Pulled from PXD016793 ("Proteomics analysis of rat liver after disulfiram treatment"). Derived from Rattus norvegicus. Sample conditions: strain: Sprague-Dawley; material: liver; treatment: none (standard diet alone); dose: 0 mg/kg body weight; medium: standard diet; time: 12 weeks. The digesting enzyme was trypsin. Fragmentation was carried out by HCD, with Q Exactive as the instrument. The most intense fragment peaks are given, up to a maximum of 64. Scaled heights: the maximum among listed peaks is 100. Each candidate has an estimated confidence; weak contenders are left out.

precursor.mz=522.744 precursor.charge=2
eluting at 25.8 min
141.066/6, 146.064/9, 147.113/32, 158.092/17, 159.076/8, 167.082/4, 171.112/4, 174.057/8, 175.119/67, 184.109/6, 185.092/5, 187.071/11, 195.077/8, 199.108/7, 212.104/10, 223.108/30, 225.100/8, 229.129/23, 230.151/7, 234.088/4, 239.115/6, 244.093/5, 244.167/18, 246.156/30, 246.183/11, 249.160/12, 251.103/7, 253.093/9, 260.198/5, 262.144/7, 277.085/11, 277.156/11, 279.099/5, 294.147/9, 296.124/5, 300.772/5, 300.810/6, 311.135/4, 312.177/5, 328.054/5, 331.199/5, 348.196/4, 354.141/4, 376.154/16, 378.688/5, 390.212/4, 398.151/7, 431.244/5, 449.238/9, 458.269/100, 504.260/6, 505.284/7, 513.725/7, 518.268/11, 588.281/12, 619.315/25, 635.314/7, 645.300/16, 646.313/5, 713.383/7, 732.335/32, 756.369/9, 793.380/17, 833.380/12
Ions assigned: y_1 147.11 | a_2 184.11 | b_2-NH3 195.08 | b_2 212.10 | y_2 244.17 | b_3-NH3 296.12 | y_3 331.20 | y_5 588.28 | y_6 645.30 | y_7 732.34 | y_8 833.38
Top candidate: NPTSGPC(cam)SPK (confidence 0.99)
Elemental formula: C42H69N13O16S | Explained intensity: 20% | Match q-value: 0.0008